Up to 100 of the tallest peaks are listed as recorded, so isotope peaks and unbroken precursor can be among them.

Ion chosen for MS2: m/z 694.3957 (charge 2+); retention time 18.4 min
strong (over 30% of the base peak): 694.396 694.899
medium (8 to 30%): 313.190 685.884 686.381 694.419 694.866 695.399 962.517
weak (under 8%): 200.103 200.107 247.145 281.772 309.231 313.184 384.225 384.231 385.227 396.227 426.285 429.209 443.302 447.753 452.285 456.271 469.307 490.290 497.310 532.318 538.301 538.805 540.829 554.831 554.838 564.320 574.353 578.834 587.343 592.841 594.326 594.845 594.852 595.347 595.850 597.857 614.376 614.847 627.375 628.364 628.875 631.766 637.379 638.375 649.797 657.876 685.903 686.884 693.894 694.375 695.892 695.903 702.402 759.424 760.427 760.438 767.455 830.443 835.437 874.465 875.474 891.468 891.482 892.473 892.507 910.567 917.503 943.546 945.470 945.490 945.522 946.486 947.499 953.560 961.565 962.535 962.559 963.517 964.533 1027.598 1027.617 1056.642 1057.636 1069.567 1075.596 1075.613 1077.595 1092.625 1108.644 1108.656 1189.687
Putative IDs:
1. AQILAGGRGKGVFN, 0.99
Modifications: none
Chemical formula: C61H102N20O17
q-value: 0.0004
Neutral mass: 1386.777 Da
Fragment ions: 564.32 [y5]; 891.48 [y9]; 962.52 [y10]; 1075.60 [y11]; 538.30 [y11^2+]; 594.85 [y12^2+]; 200.10 [b2]; 313.18 [b3]; 497.31 [b5]; 767.46 [b8]; 384.23 [b8^2+]; 1108.66 [b12]; 554.83 [b12^2+]; 628.36 [b13^2+]; 874.47 [y9-NH3]; 945.49 [y10-NH3]; 594.33 [b7-NH3]; 685.88 [parent-NH3^2+]; 694.40 [parent^2+]; 538.81 [y11^2+ isotope]; 595.35 [y12^2+ isotope]; 595.85 [y12^2+ 2nd isotope]; 686.38 [parent-NH3^2+ isotope]; 686.88 [parent-NH3^2+ 2nd isotope]; 694.90 [parent^2+ isotope]; 695.40 [parent^2+ 2nd isotope]; 695.90 [parent^2+ 3rd isotope]; 946.49 [y10-NH3 isotope]; 963.52 [y10 isotope]

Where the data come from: The sample under study is from Mus musculus. Sample details: material: liver; extract: endogenous peptide extract. Proteolytic digestion was not part of the sample preparation. Spectra from timsTOF HT.